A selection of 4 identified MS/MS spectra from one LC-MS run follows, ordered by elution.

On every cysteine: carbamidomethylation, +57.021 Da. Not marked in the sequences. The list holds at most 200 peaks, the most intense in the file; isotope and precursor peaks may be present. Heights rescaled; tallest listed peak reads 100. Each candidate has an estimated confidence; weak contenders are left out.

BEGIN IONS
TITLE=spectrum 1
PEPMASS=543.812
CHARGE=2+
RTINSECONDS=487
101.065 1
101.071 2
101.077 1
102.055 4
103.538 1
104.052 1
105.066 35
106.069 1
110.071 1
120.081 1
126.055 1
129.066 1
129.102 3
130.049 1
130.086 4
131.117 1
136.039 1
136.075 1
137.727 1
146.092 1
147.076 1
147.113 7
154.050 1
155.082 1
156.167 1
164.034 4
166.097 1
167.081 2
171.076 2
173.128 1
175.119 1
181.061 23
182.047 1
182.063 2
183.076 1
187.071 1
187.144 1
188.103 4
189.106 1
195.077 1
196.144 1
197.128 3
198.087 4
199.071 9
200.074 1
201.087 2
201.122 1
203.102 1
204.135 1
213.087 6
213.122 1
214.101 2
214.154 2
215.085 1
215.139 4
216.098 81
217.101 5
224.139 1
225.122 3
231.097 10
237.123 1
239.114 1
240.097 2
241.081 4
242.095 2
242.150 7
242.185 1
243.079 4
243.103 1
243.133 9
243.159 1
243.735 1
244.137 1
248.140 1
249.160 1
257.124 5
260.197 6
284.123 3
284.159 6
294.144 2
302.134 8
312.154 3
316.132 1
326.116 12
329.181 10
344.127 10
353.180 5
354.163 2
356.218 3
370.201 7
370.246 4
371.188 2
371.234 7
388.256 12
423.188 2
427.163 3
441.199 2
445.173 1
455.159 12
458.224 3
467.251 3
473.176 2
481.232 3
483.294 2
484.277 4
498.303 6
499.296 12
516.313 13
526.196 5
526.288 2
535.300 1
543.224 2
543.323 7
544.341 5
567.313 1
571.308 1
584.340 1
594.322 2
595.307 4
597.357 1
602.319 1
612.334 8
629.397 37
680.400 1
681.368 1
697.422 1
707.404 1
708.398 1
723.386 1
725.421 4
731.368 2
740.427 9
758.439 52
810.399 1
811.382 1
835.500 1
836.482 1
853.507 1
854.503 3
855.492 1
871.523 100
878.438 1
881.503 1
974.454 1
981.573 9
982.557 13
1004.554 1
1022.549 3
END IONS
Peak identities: Imm-Q 101.07; Imm-E 102.06; y1-H2O 129.10; y1-NH3 130.09; y1 147.11; a2 188.10; a2 iso1 189.11; b2-H2O 198.09; b2-NH3 199.07; b2-NH3 iso1 200.07; internal QL-CO 214.15; internal LE-CO 215.14; b2 216.10; b2 iso1 217.10; internal LE-H2O 225.12; internal QL 242.15; y2-H2O 242.19; internal LE 243.13; internal LE iso1 244.14; internal QQ 257.12; y2 260.20; b3-NH3 312.15; b3 329.18; internal LEL 356.22; y3-H2O 370.25; y3 388.26; b4-NH3 441.20; b4 458.22; internal LQQL 483.29; internal QLEL 484.28; y4-H2O 498.30; y4 516.31; precursor-NH3++ 535.30; b5 571.31; y5 629.40; y6-H2O 740.43; y6 758.44; b7-NH3 810.40; y7-H2O 853.51; y7-NH3 854.50; y7 871.52; y8-H2O 981.57; y8-NH3 982.56
Possible sequences:
#1 SQLELQQLK | 0.99

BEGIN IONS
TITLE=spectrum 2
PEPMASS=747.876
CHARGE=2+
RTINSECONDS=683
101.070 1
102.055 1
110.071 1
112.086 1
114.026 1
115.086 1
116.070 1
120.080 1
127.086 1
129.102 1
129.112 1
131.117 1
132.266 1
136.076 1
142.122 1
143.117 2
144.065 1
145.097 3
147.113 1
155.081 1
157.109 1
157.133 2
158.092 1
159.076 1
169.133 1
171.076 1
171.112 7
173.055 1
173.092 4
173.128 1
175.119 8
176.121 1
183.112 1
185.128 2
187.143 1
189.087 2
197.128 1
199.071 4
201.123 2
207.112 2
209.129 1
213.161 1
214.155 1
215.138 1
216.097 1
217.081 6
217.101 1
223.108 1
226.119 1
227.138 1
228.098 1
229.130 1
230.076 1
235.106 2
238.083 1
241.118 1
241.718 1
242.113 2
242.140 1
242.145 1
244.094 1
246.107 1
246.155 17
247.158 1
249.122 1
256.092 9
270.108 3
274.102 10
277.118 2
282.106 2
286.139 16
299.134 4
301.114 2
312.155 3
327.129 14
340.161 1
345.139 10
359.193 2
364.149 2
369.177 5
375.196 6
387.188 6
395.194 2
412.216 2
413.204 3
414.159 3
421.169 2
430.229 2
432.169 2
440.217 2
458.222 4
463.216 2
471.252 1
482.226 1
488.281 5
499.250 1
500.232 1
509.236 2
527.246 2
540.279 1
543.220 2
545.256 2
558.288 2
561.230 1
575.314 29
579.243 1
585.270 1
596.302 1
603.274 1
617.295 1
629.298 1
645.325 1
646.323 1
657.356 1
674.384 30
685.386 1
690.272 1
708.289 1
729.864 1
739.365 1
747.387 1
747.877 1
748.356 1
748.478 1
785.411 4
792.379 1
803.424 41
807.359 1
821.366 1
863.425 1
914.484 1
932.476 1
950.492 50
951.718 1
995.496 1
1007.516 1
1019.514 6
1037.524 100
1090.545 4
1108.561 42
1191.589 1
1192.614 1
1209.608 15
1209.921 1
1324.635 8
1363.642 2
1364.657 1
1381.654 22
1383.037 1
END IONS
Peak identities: Imm-E 102.06; Imm-R-NH3 112.09; Imm-F 120.08; Imm-R 129.11; a2 143.12; internal TA-CO 145.10; internal TA-H2O 155.08; y1-H2O 157.11; y1-NH3 158.09; internal AS 159.08; b2 171.11; internal GD 173.06; internal TA 173.09; internal SL-CO 173.13; y1 175.12; y1 iso1 176.12; internal SL-H2O 183.11; internal DT-CO 189.09; internal DT-H2O 199.07; internal SL 201.12; internal SF-CO 207.11; internal DT 217.08; y2-NH3 229.13; internal SF 235.11; y2 246.16; y2 iso1 247.16; internal FE-CO 249.12; internal GDT-H2O 256.09; internal GDT 274.10; internal FE 277.12; b3 286.14; internal GDTA 345.14; a4 359.19; internal SFE 364.15; b4-H2O 369.18; y3 375.20; b4 387.19; a5 430.23; b5-H2O 440.22; b5 458.22; internal SFEV 463.22; y4-NH3 471.25; y4 488.28; b6-H2O 527.25; b6 545.26; y5-NH3 558.29; y5 575.31; y11-H2O++ 596.30; y6-NH3 657.36; y6 674.38; precursor-NH3++ 739.37; precursor++ 747.88; y7-H2O 785.41; y7 803.42; b8 821.37; y8-H2O 932.48; y8 950.49; y9-H2O 1019.51; y9 1037.52; y10-H2O 1090.55; y10 1108.56; y11-H2O 1191.59; y11 1209.61; y12 1324.64; y13-H2O 1363.64; y13-H2O iso1 1364.66; y13 1381.65
Possible sequences:
#1 IGDTASFEVSLEAR | 0.99

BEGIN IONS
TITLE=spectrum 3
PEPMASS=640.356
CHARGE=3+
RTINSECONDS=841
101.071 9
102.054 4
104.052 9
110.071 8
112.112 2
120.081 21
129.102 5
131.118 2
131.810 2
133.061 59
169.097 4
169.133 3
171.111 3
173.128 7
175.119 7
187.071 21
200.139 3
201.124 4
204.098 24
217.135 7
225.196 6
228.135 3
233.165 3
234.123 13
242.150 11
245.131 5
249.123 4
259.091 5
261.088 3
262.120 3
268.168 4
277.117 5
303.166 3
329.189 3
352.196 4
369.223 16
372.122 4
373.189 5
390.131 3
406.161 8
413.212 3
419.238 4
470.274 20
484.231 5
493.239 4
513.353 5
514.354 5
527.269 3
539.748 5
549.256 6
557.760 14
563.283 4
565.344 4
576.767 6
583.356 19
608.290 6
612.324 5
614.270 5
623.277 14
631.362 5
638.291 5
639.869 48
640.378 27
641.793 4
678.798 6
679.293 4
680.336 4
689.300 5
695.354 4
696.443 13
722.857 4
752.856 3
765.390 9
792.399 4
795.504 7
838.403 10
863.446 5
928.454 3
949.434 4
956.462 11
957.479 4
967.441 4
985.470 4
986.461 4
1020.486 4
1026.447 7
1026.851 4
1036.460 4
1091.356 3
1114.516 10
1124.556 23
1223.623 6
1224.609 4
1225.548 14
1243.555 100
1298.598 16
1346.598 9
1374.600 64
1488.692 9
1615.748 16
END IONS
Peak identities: Imm-E 102.05; Imm-H 110.07; Imm-F 120.08; y1 175.12; a2 234.12; b2 262.12; internal PAV 268.17; y3-NH3 352.20; y3 369.22; internal PAHI 419.24; y4 470.27; b9++ 527.27; b5-H2O 549.26; y5-H2O 565.34; y5 583.36; b11++ 612.32; internal PAHIFE 695.35; y6 696.44; y7 795.50; b8 956.46; b10 1124.56; b11 1223.62
Possible sequences:
#1 NFPAHIFEPAVLLTPPR | 0.99

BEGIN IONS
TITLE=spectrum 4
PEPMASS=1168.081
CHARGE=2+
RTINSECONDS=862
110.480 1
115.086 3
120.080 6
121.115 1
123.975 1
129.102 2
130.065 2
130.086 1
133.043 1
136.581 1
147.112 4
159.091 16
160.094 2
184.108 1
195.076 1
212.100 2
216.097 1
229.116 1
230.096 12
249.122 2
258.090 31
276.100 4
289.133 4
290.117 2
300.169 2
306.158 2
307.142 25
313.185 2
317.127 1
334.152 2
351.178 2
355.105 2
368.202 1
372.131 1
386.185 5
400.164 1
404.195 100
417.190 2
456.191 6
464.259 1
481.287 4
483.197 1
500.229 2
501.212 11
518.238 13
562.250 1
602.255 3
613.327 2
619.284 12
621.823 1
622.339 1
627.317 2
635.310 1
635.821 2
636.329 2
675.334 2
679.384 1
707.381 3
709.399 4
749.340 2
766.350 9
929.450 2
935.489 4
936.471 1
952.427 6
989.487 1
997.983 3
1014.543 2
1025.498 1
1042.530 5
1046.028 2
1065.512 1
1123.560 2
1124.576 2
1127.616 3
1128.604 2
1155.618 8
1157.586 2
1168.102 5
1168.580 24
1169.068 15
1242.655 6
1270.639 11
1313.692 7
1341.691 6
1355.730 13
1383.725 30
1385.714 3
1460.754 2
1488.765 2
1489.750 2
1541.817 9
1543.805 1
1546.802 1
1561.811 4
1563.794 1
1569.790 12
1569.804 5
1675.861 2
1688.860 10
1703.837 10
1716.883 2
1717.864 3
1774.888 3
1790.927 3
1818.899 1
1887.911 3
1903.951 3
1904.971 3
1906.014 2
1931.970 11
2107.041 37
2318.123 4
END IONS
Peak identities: Imm-F 120.08; y1-H2O 129.10; y1-NH3 130.09; Imm-C(cam) 133.04; y1 147.11; Imm-W 159.09; Imm-W iso1 160.09; internal PN-CO 184.11; internal PN 212.10; internal TN 216.10; b2 229.12; internal PC-CO 230.10; internal FT 249.12; internal PC 258.09; y2-H2O 289.13; y2-NH3 290.12; internal LW 300.17; internal WF-CO 306.16; y2 307.14; internal WF 334.15; internal PNR 368.20; internal NPC 372.13; y3-H2O 386.19; y3 404.20; internal LPNR 481.29; y4-H2O 500.23; y4-NH3 501.21; y4 518.24; internal PETSF 562.25; y5-NH3 602.26; y5 619.28; b11-NH3++ 627.32; b11++ 635.82; b11++ iso1 636.33; internal PETSFL 675.33; b6 709.40; y6 766.35; b8 935.49; y7 952.43; y8 1065.51; b10 1123.56; b11 1270.64; a12 1355.73; b12 1383.73; b13 1569.80; b14 1716.88; a16 1903.95; a16 iso1 1904.97; b16 1931.97; y17 2107.04
Possible sequences:
#1 LDLPNRPETSFLWFTNPCK | 0.98

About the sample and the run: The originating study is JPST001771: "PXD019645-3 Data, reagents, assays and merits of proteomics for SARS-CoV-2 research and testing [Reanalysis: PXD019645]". Proteins were proteolysed with trypsin. Instrument | Orbitrap Fusion Lumos.